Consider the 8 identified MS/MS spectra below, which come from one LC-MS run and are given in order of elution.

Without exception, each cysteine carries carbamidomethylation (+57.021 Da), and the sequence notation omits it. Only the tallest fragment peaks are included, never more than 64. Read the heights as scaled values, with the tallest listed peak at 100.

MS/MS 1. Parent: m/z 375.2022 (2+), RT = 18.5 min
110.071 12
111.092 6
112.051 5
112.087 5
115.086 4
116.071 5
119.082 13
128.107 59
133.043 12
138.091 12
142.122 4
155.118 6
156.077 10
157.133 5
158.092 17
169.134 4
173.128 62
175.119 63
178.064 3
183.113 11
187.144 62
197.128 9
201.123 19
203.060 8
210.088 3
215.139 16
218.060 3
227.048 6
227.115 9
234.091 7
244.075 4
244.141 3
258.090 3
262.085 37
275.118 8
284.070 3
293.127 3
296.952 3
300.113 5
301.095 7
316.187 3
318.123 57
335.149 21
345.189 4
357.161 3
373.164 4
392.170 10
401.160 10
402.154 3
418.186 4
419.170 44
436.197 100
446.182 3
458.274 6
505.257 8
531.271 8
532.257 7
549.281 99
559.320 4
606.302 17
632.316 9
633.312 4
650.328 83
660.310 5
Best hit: VTITCR, probability 99%
Ions assigned: 175.12 is y1, 335.15 is y2, 436.20 is y3, 549.28 is y4, 650.33 is y5, 201.12 is b2, 158.09 is y1-NH3, 318.12 is y2-NH3, 418.19 is y3-H2O, 419.17 is y3-NH3, 531.27 is y4-H2O, 532.26 is y4-NH3, 632.32 is y5-H2O, 183.11 is b2-H2O, 173.13 is a2, 187.14 is internal TI-CO, 197.13 is internal TI-H2O, 215.14 is internal TI, 234.09 is internal TC-CO, 244.08 is internal TC-H2O, 262.09 is internal TC, 316.19 is internal TIT, 112.09 is immonium R-NH3, 133.04 is immonium C(cam)

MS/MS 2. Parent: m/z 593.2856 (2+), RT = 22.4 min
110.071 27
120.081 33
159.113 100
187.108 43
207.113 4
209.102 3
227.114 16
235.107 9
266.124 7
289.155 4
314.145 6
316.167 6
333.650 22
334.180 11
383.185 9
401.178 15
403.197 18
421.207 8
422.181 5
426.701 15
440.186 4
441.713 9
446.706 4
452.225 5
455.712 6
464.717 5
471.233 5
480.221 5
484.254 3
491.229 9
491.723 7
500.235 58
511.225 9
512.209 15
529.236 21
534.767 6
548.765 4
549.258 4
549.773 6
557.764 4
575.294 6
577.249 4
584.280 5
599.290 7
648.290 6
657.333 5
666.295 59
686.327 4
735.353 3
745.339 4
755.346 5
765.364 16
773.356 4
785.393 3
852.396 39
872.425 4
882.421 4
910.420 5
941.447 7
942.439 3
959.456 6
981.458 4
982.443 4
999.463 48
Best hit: SVFSVHQSSHA, probability 99%
Ions assigned: 227.11 is y2, 314.15 is y3, 401.18 is y4, 529.24 is y5, 666.30 is y6, 333.65 is y6++, 765.36 is y7, 383.19 is y7++, 852.40 is y8, 426.70 is y8++, 999.46 is y9, 500.24 is y9++, 549.77 is y10++, 187.11 is b2, 334.18 is b3, 421.21 is b4, 657.33 is b6, 785.39 is b7, 872.43 is b8, 959.46 is b9, 548.77 is b10++, 209.10 is y2-H2O, 511.23 is y5-H2O, 512.21 is y5-NH3, 648.29 is y6-H2O, 981.46 is y9-H2O, 982.44 is y9-NH3, 491.23 is y9-H2O++, 491.72 is y9-NH3++, 316.17 is b3-H2O, 403.20 is b4-H2O, 941.45 is b9-H2O, 942.44 is b9-NH3, 159.11 is a2, 584.28 is prec-H2O++, 207.11 is internal FS-CO, 235.11 is internal FS, 266.12 is internal HQ, 440.19 is internal HQSS, 452.23 is internal SVHQ, 471.23 is internal FSVH, 110.07 is immonium H, 120.08 is immonium F

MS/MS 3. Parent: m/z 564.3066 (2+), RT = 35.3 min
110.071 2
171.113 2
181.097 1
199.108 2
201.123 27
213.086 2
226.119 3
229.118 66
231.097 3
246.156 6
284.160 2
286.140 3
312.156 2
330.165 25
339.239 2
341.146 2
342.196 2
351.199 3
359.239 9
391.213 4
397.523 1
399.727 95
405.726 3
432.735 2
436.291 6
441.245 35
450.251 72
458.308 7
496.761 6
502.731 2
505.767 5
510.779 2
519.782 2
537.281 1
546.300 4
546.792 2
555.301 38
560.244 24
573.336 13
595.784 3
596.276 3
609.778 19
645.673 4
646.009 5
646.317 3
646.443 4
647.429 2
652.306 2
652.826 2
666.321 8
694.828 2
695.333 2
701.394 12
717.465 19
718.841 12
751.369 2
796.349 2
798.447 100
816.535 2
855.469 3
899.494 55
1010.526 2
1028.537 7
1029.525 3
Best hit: VETPQDVLRA, probability 99%
Ions assigned: 246.16 is y2, 359.24 is y3, 458.31 is y4, 573.34 is y5, 701.39 is y6, 351.20 is y6++, 798.45 is y7, 399.73 is y7++, 899.49 is y8, 450.25 is y8++, 1028.54 is y9, 229.12 is b2, 330.17 is b3, 519.78 is b9++, 342.20 is y6-H2O++, 391.21 is y7-NH3++, 441.25 is y8-H2O++, 1010.53 is y9-H2O, 505.77 is y9-H2O++, 312.16 is b3-H2O, 751.37 is b7-H2O, 510.78 is b9-H2O++, 201.12 is a2, 555.30 is prec-H2O++, 171.11 is internal TP-CO, 181.10 is internal TP-H2O, 199.11 is internal TP, 213.09 is internal ET-H2O, 226.12 is internal PQ, 231.10 is internal ET, 341.15 is internal PQD

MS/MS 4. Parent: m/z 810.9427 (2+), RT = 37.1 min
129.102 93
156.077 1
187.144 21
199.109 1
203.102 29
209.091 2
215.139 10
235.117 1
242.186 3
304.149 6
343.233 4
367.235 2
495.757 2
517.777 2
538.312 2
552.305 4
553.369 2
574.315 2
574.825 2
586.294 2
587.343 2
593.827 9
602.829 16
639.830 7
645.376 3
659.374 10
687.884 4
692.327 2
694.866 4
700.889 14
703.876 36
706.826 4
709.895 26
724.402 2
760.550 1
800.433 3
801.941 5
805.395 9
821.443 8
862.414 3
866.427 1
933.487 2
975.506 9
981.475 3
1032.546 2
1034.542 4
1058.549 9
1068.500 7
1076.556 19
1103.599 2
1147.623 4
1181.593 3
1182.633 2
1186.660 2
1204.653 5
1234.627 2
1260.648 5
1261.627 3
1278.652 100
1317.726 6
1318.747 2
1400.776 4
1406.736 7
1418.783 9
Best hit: TIKPLSCPHLGLTPS, probability 99%
Ions assigned: 203.10 is y2, 304.15 is y3, 587.34 is y6, 724.40 is y7, 821.44 is y8, 981.48 is y9, 1068.50 is y10, 1181.59 is y11, 1278.65 is y12, 639.83 is y12++, 1406.74 is y13, 703.88 is y13++, 215.14 is b2, 343.23 is b3, 553.37 is b5, 800.43 is b7, 1034.54 is b9, 517.78 is b9++, 1147.62 is b10, 574.32 is b10++, 1204.65 is b11, 602.83 is b11++, 1317.73 is b12, 659.37 is b12++, 1418.78 is b13, 709.90 is b13++, 1260.65 is y12-H2O, 694.87 is y13-H2O++, 1186.66 is b11-H2O, 593.83 is b11-H2O++, 1400.78 is b13-H2O, 700.89 is b13-H2O++, 187.14 is a2, 801.94 is prec-H2O++, 199.11 is internal TP, 235.12 is internal PH, 242.19 is internal IK

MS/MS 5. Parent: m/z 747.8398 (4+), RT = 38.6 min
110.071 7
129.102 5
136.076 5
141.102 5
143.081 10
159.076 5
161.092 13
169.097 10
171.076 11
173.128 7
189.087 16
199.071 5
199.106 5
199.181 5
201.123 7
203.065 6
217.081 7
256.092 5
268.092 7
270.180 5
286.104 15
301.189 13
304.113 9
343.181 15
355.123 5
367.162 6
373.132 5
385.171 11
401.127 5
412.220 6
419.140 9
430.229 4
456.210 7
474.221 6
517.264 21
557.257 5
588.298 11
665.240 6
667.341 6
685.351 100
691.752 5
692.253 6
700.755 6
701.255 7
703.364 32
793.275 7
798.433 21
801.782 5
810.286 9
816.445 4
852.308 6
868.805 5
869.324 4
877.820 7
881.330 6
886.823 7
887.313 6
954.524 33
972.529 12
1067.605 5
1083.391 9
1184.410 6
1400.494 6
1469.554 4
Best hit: TSDDTPNHGCEDASDTSLLGVLPASEATK, probability 90%
Ions assigned: 703.36 is y7, 816.45 is y8, 972.53 is y10, 189.09 is b2, 304.11 is b3, 419.14 is b4, 665.24 is b12++, 1400.49 is b13, 700.76 is b13++, 801.78 is b15++, 852.31 is b16++, 129.10 is y1-H2O, 301.19 is y3-H2O, 430.23 is y4-H2O, 517.26 is y5-H2O, 588.30 is y6-H2O, 685.35 is y7-H2O, 343.18 is y7-H2O++, 798.43 is y8-H2O, 954.52 is y10-H2O, 1067.61 is y11-H2O, 171.08 is b2-H2O, 286.10 is b3-H2O, 401.13 is b4-H2O, 691.75 is b13-H2O++, 793.28 is b15-NH3++, 886.82 is b17-H2O++, 887.31 is b17-NH3++, 161.09 is a2, 141.10 is internal PA-CO, 159.08 is internal AS, 169.10 is internal PA, 173.13 is internal SL-CO, 199.07 is internal DT-H2O, 199.11 is internal TP, 201.12 is internal SL, 203.07 is internal SD, 217.08 is internal DT, 270.18 is internal LGV, 385.17 is internal PASE, 456.21 is internal PASEA, 557.26 is internal PASEAT, 110.07 is immonium H, 692.25 is b13-H2O++ isotope, 701.26 is b13++ isotope

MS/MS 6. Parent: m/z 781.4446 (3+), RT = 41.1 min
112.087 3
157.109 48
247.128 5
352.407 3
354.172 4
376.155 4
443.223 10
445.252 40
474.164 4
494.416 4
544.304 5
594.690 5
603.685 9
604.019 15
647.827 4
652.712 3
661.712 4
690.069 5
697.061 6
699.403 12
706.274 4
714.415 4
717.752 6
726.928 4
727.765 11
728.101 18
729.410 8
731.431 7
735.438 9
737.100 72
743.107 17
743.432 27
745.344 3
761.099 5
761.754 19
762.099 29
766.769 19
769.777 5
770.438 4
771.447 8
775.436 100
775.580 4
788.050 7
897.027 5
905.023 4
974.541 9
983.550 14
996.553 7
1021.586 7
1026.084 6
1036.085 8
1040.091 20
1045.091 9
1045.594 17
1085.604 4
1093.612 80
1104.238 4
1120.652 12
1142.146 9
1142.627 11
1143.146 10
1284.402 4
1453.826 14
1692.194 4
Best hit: RPPPSPTRPTIIRPLESSLLD, probability 90%
Ions assigned: 247.13 is y2, 1142.63 is y10, 1453.83 is y13, 996.55 is y18++, 1045.09 is y19++, 697.06 is y19+++, 1093.61 is y20++, 729.41 is y20+++, 445.25 is b8++, 544.30 is b10++, 735.44 is b13++, 905.02 is b16++, 1036.09 is y19-H2O++, 726.93 is b13-NH3++, 983.55 is b18-NH3++, 1040.09 is b19-NH3++, 775.44 is prec-H2O+++, 112.09 is immonium R-NH3, 1045.59 is y19++ isotope

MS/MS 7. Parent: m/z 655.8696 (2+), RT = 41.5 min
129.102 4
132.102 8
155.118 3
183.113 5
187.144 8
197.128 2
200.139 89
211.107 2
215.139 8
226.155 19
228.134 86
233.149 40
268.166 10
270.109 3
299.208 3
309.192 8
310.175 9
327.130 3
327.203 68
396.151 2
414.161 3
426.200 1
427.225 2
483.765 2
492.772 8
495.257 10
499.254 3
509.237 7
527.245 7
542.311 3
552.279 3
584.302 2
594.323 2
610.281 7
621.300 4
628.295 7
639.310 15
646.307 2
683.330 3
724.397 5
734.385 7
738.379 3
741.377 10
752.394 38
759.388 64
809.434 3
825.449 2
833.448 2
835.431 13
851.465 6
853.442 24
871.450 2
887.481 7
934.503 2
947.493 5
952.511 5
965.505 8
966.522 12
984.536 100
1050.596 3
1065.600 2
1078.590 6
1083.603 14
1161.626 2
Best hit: NLVPKPGDGSLTI, probability 99%
Ions assigned: 132.10 is y1, 233.15 is y2, 759.39 is y8, 887.48 is y9, 984.54 is y10, 492.77 is y10++, 1083.60 is y11, 542.31 is y11++, 228.13 is b2, 327.20 is b3, 965.51 is b10, 1078.59 is b11, 215.14 is y2-H2O, 741.38 is y8-H2O, 966.52 is y10-H2O, 483.77 is y10-H2O++, 1065.60 is y11-H2O, 211.11 is b2-NH3, 309.19 is b3-H2O, 310.18 is b3-NH3, 947.49 is b10-H2O, 1161.63 is b12-H2O, 200.14 is a2, 299.21 is a3, 1050.60 is a11, 197.13 is internal VP, 226.16 is internal PK, 270.11 is internal PGD, 327.13 is internal PGDG, 414.16 is internal PGDGS, 495.26 is internal PKPGD, 527.25 is internal PGDGSL, 552.28 is internal PKPGDG

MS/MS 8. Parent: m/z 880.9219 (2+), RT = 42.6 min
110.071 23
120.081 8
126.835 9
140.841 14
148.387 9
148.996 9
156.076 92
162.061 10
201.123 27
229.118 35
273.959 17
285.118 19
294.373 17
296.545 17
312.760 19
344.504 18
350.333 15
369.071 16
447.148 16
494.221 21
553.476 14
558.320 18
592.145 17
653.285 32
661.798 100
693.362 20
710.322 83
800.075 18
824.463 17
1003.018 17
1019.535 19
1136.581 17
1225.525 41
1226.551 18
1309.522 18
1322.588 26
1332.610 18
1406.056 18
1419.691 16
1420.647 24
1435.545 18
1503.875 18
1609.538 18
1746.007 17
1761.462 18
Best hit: DLIPPPSDLVEEGNEH, probability 90%
Ions assigned: 156.08 is y1, 285.12 is y2, 1225.53 is y11, 1322.59 is y12, 661.80 is y12++, 710.32 is y13++, 229.12 is b2, 653.29 is y12-NH3++, 201.12 is a2, 494.22 is internal PPPSD, 110.07 is immonium H

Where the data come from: Recorded for this sample: run type: standard. The experiment used HCD for fragmentation. No biological sample was used; the peptides were synthesised.